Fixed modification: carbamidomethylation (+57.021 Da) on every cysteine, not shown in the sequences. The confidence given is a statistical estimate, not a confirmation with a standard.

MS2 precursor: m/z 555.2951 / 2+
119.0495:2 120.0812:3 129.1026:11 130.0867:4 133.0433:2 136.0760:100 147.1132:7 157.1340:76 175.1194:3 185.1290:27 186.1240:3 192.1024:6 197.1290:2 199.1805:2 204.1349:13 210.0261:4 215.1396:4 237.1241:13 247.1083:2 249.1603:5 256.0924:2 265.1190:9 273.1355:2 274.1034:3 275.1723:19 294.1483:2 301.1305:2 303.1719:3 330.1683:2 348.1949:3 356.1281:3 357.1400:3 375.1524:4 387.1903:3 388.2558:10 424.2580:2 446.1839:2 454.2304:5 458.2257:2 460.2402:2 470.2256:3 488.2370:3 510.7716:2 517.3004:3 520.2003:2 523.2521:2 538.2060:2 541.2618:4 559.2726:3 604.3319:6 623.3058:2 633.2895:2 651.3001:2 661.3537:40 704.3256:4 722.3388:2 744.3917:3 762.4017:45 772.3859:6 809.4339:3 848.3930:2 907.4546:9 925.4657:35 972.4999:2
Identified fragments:
y1 +K: 147.1132
y2 +G: 204.1349
y3 +A: 275.1723
y4 +L: 388.2558
y5 +E: 517.3004
y6 +S: 604.3319
y7 +G: 661.3537
y8 +T: 762.4017
y9 +Y: 925.4657
b2 +AL: 185.1290
b3 +Y: 348.1949
b7: 722.3388
y1-H2O: 129.1026
y1-NH3: 130.0867
y2-H2O: 186.1240
y8-H2O: 744.3917
y9-H2O: 907.4546
y9-H2O++: 454.2304
y10-H2O++: 510.7716
b7-H2O: 704.3256
a2: 157.1340
internal YT-CO: 237.1241
internal YT-H2O: 247.1083
internal GSE-H2O: 256.0924
internal YT: 265.1190
internal GSE: 274.1034
internal SEL: 330.1683
internal TGSE: 375.1524
internal GSEL: 387.1903
imm. Y: 136.0760
Best candidate: ALYTGSELAGK (very strong)
Molecular formula: C49H80N12O17; Error: -0.7 ppm; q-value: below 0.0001; Precursor neutral mass: 1108.576 Da; Order not shown by the fragments: A1-L2

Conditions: The material is from Bombyx mori. Recorded for this sample: material: whole animal; time: pupa, day 3 post-pupation; stage: pupa. Protein cleavage by trypsin. Measured on Orbitrap Exploris 480 (HCD).